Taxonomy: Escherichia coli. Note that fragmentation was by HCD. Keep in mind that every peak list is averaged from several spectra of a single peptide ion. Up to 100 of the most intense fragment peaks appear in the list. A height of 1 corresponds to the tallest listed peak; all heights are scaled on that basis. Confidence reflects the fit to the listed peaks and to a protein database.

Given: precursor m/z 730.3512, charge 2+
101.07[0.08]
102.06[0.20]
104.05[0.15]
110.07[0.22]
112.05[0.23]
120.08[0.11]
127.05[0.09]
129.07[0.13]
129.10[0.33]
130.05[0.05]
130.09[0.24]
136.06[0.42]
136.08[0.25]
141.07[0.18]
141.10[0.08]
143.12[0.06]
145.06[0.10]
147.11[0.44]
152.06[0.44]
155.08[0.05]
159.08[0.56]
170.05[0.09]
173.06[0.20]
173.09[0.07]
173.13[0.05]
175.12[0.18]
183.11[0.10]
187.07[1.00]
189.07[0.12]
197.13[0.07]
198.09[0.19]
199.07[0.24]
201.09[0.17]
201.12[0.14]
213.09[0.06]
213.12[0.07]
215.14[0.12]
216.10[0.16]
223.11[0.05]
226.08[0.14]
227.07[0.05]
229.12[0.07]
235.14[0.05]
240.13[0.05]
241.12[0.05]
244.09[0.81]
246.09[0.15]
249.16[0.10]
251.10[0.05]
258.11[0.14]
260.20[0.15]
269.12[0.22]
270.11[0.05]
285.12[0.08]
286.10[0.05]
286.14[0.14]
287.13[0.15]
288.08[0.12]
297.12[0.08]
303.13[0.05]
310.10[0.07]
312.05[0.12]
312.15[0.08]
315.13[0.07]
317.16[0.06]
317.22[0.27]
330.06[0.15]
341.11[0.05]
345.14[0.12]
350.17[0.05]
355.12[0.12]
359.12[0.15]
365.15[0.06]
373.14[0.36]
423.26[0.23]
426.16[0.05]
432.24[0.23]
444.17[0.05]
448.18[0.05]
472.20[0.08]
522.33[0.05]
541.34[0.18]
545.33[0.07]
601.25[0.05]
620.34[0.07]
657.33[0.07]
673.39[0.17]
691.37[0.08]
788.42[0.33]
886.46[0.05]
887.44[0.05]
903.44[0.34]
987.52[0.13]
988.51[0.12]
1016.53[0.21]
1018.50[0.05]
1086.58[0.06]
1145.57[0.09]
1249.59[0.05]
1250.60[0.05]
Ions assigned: 147.11 y1 +K; 260.20 y2 +I; 423.26 y3 +Y; 522.33 y4 +V; 887.44 y7 +N(+0.98)SY; 187.07 b2 +DA; 244.09 b3 +G; 373.14 b4 +E; 472.20 b5 +V; 129.10 y1-18; 130.09 y1-17; 226.08 b3-18; 355.12 b4-18; 159.08 a2; 216.10 a3; 345.14 a4; 258.11 internal AGE; 286.14 internal GEV; 350.17 internal SYV; 102.06 immonium E; 136.08 immonium Y
Shortlist:
#1 DAGEVTN(+0.98)SYVYIK (prob. 99%)
Modifications: deamidation on N7 | Molecular formula: C65H98N14O24 | Bond coverage: 9 of 12 | From protein: Lipoprotein-releasing system transmembrane protein LolE (lolE, P75958) | Residues: 240-252 | Taxon: Escherichia coli | Residues the ladder does not order: D1-A2, N7-Y9